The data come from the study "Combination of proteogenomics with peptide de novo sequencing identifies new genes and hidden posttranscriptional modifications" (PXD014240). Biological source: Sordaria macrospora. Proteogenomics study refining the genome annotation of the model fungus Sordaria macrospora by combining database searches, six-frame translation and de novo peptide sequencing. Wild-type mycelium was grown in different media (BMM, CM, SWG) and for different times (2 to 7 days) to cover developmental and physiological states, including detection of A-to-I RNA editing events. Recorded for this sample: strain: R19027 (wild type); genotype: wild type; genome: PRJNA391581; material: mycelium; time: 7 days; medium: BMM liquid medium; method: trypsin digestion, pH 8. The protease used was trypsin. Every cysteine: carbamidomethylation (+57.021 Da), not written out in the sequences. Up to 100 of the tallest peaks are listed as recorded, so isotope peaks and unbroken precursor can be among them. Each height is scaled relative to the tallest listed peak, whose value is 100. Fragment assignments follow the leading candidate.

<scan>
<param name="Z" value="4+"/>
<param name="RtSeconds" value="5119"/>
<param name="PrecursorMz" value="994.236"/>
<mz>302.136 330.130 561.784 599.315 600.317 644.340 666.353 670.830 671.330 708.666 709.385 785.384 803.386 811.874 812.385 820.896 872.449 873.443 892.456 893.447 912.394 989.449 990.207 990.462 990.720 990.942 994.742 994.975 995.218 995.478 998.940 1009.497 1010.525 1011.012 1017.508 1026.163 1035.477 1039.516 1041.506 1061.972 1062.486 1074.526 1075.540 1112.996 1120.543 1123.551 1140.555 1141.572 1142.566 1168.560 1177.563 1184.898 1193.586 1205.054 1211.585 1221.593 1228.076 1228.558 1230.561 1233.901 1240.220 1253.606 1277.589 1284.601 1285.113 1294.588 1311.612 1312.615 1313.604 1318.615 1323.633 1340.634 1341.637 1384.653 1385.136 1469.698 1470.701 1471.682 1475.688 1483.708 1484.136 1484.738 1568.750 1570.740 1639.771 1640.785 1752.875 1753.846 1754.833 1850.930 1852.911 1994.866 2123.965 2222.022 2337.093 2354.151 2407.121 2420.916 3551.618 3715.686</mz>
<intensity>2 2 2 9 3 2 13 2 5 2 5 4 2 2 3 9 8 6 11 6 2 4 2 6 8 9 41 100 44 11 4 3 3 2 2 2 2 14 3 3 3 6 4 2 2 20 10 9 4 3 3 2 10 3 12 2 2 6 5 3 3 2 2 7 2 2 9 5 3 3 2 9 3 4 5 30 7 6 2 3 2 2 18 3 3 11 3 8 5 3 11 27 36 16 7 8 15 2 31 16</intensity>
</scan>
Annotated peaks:
302.14 → int(TAE)
330.13 → int(AEE)
561.78 → b10-H2O^2
666.35 → b6
670.83 → b12^2
709.39 → y6
811.87 → b15-NH3^2
872.45 → y7
892.46 → b8
1009.50 → y8
1010.53 → b19-NH3^2
1039.52 → b9
1061.97 → y18^2
1123.55 → y9
1140.56 → b10
1168.56 → b22-NH3^2
1193.59 → b11-H2O
1211.59 → b11
1294.59 → y11-NH3
1311.61 → y11
1312.62 → y11 M+1
1323.63 → b12-NH3
1340.63 → b12
1341.64 → b12 M+1
1469.70 → b13
1470.70 → b13 M+1
1568.75 → b14
1639.77 → b15
1752.88 → b16
1994.87 → y17
2222.02 → y19
3551.62 → b32
Candidate: (pyro)-QLGDRLPEFTAEEVALVKGSNDFYGMNHYTANYIK
Confidence: high
Elemental formula: C179H265N45O56S | Calculated monoisotopic mass: 3972.8993 Da | Bonds covered: 18 of 34 | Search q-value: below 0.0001 | Source protein: beta-glucosidase (SMACR_02293, A0A8S8ZHS7) | Protein's organism: Sordaria macrospora | Neutral mass: 3972.915 Da